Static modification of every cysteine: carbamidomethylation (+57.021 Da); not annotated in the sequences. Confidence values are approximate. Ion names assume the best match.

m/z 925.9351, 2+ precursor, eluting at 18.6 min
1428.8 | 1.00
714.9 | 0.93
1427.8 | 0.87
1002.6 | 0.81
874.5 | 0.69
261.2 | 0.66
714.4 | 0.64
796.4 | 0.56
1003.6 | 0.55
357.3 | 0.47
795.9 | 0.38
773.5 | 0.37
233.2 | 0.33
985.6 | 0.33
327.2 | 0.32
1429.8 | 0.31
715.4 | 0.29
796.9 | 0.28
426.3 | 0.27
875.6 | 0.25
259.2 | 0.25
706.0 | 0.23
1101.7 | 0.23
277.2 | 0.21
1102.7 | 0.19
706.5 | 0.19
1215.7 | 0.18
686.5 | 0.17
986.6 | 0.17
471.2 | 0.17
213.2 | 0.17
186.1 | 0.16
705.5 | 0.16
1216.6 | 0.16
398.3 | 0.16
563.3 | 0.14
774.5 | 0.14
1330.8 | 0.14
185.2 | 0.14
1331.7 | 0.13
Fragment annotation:
| m/z | ion |
|---|---|
| 357.3 | y_3 |
| 471.2 | y_4 |
| 686.5 | y_6 |
| 773.5 | y_7 |
| 874.5 | y_8 |
| 1002.6 | y_9 |
| 1101.7 | y_10 |
| 1215.7 | y_11 |
| 1330.8 | y_12 |
| 1427.8 | y_13 |
| 714.4 | y_13^2 |
| 795.9 | y_14^2 |
| 261.2 | b_2 |
| 985.6 | y_9-NH3 |
| 705.5 | y_13-H2O^2 |
| 233.2 | a_2 |
| 774.5 | y_7 iso1 |
| 875.6 | y_8 iso1 |
| 986.6 | y_9-NH3 iso1 |
| 1003.6 | y_9 iso1 |
| 1102.7 | y_10 iso1 |
| 1216.6 | y_11 iso1 |
| 1331.7 | y_12 iso1 |
ID: EMYPDNVQTSSQNPLK
P(correct): 99%
Mods: none
Calculated mass: 1849.8516 Da
Taxon: Nitrosopumilus maritimus
Observed mass: 1849.856 Da
Stretches of unproven order: E1-M2, S11-Q12, P14-K16

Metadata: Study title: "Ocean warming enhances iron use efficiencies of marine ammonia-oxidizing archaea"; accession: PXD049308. Organism of origin: Nitrosopumilus maritimus SCM1. Sample details: strain: SCM1; material: whole cells; medium: trace metal clean medium with 1 mM ammonia. The proteins underwent trypsin digestion. MS/MS acquired on Orbitrap Fusion. Fragments were measured at unit resolution, so match them within 0.5 m/z.